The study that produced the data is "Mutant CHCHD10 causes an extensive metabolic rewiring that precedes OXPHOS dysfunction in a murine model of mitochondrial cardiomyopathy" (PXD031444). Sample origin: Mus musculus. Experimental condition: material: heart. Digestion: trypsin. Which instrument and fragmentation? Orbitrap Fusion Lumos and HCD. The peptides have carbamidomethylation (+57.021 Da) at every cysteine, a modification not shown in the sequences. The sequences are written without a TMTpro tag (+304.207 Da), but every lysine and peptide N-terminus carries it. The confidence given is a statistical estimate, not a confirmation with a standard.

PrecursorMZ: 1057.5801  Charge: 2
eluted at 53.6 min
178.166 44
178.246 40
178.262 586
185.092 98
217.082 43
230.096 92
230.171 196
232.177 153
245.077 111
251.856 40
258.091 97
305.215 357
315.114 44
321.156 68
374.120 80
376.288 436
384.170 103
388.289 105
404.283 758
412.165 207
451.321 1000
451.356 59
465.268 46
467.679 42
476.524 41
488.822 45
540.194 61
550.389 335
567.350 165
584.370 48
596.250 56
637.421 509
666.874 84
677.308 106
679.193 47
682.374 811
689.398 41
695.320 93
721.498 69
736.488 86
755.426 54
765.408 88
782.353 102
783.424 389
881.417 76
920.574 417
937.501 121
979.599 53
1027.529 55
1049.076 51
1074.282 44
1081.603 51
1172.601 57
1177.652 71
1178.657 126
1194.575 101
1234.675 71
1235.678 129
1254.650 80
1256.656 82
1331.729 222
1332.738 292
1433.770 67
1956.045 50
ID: VYDTPGPCPSVSVK
Confidence: 0.99
Mods: only the fixed ones
Calculated mass: 2113.1375 Da
Precursor mass error: +3.9 ppm
Intensity explained: 68%
Backbone bonds with an ion: 11 of 13
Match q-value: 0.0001
Source protein: Titin (Ttn, A2ASS6)
Location: 31323-31336
Organism: Mus musculus
Neutral mass: 2113.146 Da
Residues the ladder does not order: P7-C8, P9-S10
What each peak is:
178.166 44 = n/a
178.246 40 = n/a
178.262 586 = n/a
185.092 98 = internal PS
217.082 43 = internal DT
230.096 92 = internal PC-CO
230.171 196 = n/a
232.177 153 = n/a
245.077 111 = n/a
251.856 40 = n/a
258.091 97 = internal PC
305.215 357 = tag ion
315.114 44 = internal GPC
321.156 68 = n/a
374.120 80 = n/a
376.288 436 = a1+
384.170 103 = n/a
388.289 105 = n/a
404.283 758 = b1+
412.165 207 = internal PGPC
451.321 1000 = y1+
451.356 59 = n/a
465.268 46 = n/a
467.679 42 = n/a
476.524 41 = n/a
488.822 45 = n/a
540.194 61 = n/a
550.389 335 = y2+
567.350 165 = b2+
584.370 48 = n/a
596.250 56 = internal PGPCPS
637.421 509 = y3+
666.874 84 = n/a
677.308 106 = n/a
679.193 47 = n/a
682.374 811 = b3+
689.398 41 = n/a
695.320 93 = n/a
721.498 69 = n/a
736.488 86 = y4+
755.426 54 = a4+
765.408 88 = b4-H2O+
782.353 102 = n/a
783.424 389 = b4+
881.417 76 = n/a
920.574 417 = y6+
937.501 121 = b6+
979.599 53 = n/a
1027.529 55 = n/a
1049.076 51 = precursor-NH3++
1074.282 44 = n/a
1081.603 51 = n/a
1172.601 57 = n/a
1177.652 71 = y8+
1178.657 126 = n/a
1194.575 101 = b8+
1234.675 71 = y9+
1235.678 129 = n/a
1254.650 80 = n/a
1256.656 82 = n/a
1331.729 222 = y10+
1332.738 292 = y10+ 13C
1433.770 67 = n/a
1956.045 50 = n/a